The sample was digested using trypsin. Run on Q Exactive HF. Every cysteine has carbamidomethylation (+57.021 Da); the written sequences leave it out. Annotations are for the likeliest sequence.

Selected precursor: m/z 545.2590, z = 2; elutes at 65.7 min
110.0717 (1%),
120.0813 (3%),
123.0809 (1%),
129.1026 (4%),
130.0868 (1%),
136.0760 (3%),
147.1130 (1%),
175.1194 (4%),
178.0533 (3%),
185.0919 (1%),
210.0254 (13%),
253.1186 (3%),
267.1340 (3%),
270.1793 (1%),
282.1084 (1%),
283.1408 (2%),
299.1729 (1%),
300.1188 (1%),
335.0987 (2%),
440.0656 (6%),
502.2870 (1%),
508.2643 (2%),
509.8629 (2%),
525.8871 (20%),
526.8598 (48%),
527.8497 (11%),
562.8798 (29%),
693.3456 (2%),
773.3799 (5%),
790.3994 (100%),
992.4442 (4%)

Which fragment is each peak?
m/z 175.12: y1
m/z 508.26: y3
m/z 693.35: y5
m/z 790.40: y6
m/z 185.09: b2
m/z 300.12: b3
m/z 282.11: b3-H2O
m/z 283.14: PGQ internal
m/z 120.08: immonium F

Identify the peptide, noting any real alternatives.
PSDPGQFWR (secure)

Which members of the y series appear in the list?
y1, y3, y5 and y6.

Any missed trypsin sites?
No missed sites.

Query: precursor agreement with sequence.
The calculated m/z comes out at 545.2592, for an error of -0.5 ppm.